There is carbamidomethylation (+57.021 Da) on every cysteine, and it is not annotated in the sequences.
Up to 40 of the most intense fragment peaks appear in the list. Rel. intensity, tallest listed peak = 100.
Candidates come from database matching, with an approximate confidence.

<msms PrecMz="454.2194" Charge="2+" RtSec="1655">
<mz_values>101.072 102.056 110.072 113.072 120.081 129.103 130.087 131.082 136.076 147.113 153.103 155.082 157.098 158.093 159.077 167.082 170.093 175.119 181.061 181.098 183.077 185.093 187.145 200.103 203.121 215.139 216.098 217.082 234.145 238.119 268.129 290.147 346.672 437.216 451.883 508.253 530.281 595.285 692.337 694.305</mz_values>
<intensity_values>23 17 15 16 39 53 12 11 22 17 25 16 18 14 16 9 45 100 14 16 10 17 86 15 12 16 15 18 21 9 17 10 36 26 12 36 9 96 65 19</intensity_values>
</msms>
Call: GGTPSAFDR
ID confidence: 99%
Modifications: none
Chemical formula: C38H58N12O14
Mass error: +5.2 ppm
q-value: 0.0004
Neutral mass: 906.424 Da
Peak assignments:
y(1)	175.119
y(2)	290.147
y(3)	437.216
y(4)	508.253
y(5)	595.285
y(6)	692.337
y(6)^2+	346.672
b(3)	216.098
y(1)-NH3	158.093
int GT-CO	131.082
int PS-CO	157.098
int GT	159.077
int PS-H2O	167.082
int PS	185.093
imm. F	120.081

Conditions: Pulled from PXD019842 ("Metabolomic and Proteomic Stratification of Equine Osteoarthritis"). Sample organism: Equus caballus. Conditions of this sample: material: synovial fluid; extract: ProteoMiner depleted. Digest: trypsin. Source instrument: Q Exactive.